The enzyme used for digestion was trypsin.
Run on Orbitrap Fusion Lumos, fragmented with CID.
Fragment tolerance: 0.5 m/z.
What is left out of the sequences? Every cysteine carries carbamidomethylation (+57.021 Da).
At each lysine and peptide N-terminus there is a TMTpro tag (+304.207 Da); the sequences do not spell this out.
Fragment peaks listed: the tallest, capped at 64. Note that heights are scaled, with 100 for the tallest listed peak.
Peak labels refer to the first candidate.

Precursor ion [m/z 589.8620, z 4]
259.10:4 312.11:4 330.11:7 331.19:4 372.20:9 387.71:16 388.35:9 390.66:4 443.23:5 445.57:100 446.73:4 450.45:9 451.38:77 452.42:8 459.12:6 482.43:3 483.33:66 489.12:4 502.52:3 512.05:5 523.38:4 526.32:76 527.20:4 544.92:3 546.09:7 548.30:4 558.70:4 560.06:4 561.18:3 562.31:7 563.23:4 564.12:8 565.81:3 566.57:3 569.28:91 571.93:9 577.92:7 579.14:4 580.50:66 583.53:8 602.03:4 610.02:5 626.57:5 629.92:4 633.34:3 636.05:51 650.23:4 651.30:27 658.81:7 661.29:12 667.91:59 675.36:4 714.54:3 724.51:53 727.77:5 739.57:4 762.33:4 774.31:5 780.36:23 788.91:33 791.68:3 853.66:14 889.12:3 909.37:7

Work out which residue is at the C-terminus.
K, that is, lysine.

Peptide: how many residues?
13 residues in total.

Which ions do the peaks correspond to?
b5^2 (387.71), y1 (451.38), y1 13C (452.42), y3 (651.30), b4 (661.29), b7^2 (667.91), b8^2 (724.51), y4-18 (762.33), y4 (780.36), b9^2 (788.91), b10^2 (853.66), y5 (909.37)

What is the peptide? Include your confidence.
LATALQKLEEAEK (confident)

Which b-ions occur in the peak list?
b4, b5, b7, b8, b9 and b10.

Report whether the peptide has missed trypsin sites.
1 in total, after K7.

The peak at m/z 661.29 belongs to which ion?
Ion b4 is the peak at m/z 661.29: the first 4 residues (LATA), charge 1+.

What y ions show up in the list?
y1, y3, y4 and y5.